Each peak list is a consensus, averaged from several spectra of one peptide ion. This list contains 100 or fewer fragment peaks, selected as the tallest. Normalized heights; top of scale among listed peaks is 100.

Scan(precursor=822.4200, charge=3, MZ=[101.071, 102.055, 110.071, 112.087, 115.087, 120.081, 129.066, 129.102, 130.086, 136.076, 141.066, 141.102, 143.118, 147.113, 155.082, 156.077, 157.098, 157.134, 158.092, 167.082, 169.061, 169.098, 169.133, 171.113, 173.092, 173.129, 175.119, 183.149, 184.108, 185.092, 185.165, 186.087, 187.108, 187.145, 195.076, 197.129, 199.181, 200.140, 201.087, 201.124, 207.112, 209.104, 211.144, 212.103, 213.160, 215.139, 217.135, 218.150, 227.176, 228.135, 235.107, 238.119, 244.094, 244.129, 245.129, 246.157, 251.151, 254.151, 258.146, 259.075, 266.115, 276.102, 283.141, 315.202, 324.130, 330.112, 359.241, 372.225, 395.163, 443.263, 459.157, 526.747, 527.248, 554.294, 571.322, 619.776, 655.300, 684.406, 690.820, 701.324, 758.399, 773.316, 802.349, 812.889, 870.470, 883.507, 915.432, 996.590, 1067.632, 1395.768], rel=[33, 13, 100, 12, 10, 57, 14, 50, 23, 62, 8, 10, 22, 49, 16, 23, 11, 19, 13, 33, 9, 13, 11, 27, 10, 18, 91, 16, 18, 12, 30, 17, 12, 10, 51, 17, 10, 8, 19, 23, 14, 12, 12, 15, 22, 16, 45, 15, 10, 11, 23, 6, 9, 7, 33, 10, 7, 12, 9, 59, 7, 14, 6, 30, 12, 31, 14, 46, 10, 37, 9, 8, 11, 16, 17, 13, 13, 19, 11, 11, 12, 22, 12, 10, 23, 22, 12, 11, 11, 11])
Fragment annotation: 101.071 a1, 102.055 immonium E, 110.071 immonium H, 129.102 y1-18, 130.086 y1-17, 147.113 y1, 200.140 y2-18, 201.124 y2-17, 212.103 b2-64, 218.150 y2, 244.129 int(SGV), 258.146 int(GVT), 259.075 b2-17, 276.102 b2, 283.141 b3-64, 315.202 y3, 324.130 int(HAD), 330.112 b3-17, 372.225 y4, 395.163 int(HADA), 443.263 y5, 459.157 b4-17, 526.747 b10-18^2, 554.294 y6-17, 571.322 y6, 619.776 b12-18^2, 655.300 b13-18^2, 684.406 y7, 690.820 b14-18^2, 758.399 y16-17^2, 802.349 b8-18, 883.507 y9, 915.432 b9-18, 996.590 y10, 1067.632 y11, 1395.768 y15
Top hit: QM(+15.99)AESGVTLHADAAALAQLQAGPAK
Est. probability: 0.99
Mods: oxidation on M2; Molecular formula: C104H173N31O36S; Intensity explained: 43%

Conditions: The biological source of the sample is Escherichia coli. Method used for fragmentation: HCD.